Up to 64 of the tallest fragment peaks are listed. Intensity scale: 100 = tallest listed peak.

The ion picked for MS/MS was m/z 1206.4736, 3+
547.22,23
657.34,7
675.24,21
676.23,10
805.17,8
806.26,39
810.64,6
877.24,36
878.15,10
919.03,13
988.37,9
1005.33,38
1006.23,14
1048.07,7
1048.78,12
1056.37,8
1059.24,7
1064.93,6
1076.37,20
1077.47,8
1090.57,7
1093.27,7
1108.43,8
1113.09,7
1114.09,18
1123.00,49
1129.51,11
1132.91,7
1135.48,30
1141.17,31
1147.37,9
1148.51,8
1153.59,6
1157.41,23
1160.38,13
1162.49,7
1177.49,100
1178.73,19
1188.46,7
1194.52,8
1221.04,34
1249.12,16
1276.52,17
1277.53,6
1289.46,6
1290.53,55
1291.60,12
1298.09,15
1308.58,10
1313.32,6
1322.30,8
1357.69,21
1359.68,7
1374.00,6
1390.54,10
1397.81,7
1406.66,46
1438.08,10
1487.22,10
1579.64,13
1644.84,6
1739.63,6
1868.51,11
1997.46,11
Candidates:
  [+229.1629]-ADMEENEEIS[+79.9663]S[+79.9663]DEEETNVTAQAMQSNNGR	more likely than not, 80%
  [+229.1629]-ADMEENEEISS[+79.9663]DEEET[+79.9663]NVTAQAMQSNNGR	less likely, 10%
The site of the modification is ambiguous.
Organism: Homo sapiens
Neutral mass: 3616.399 Da
Annotation, assuming the first:
547.22,23 = y5+ or b3+
657.34,7 = y6-H2O+
675.24,21 = y6+
676.23,10 = n/a
805.17,8 = b5+
806.26,39 = y7+
810.64,6 = n/a
877.24,36 = y8+
878.15,10 = y8+ isotope
919.03,13 = n/a
988.37,9 = y9-NH3+ or y18-H2O++
1005.33,38 = y9+
1006.23,14 = y9+ isotope
1048.07,7 = n/a
1048.78,12 = n/a
1056.37,8 = n/a
1059.24,7 = n/a
1064.93,6 = n/a
1076.37,20 = y10+
1077.47,8 = y10+ isotope
1090.57,7 = n/a
1093.27,7 = n/a
1108.43,8 = n/a
1113.09,7 = n/a
1114.09,18 = n/a
1123.00,49 = n/a
1129.51,11 = n/a
1132.91,7 = n/a
1135.48,30 = n/a
1141.17,31 = n/a
1147.37,9 = n/a
1148.51,8 = n/a
1153.59,6 = n/a
1157.41,23 = n/a
1160.38,13 = b8-NH3+ or y11-NH3+
1162.49,7 = b17-H2O++
1177.49,100 = y11+
1178.73,19 = n/a
1188.46,7 = n/a
1194.52,8 = n/a
1221.04,34 = y21++ or b18++
1249.12,16 = n/a
1276.52,17 = y12+
1277.53,6 = y12+ isotope
1289.46,6 = n/a
1290.53,55 = b9+
1291.60,12 = b9+ isotope
1298.09,15 = b20-H2O++
1308.58,10 = n/a
1313.32,6 = n/a
1322.30,8 = b21-H3PO4++
1357.69,21 = b22-H3PO4++
1359.68,7 = n/a
1374.00,6 = n/a
1390.54,10 = y13+
1397.81,7 = n/a
1406.66,46 = b22++
1438.08,10 = n/a
1487.22,10 = b24-H3PO4++ or y26-H3PO4++
1579.64,13 = b25++
1644.84,6 = b27-H3PO4++
1739.63,6 = b12+
1868.51,11 = b13+
1997.46,11 = b14+

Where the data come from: The sample was taken from Homo sapiens. The sample: strain: HEK293T; material: cells; extract: phosphopeptide enrichment (Fe-NTA); fraction: 2. The protease here was trypsin. Run on Orbitrap Fusion Lumos, fragmented with CID. Expect fragment mass errors of up to 0.5 m/z.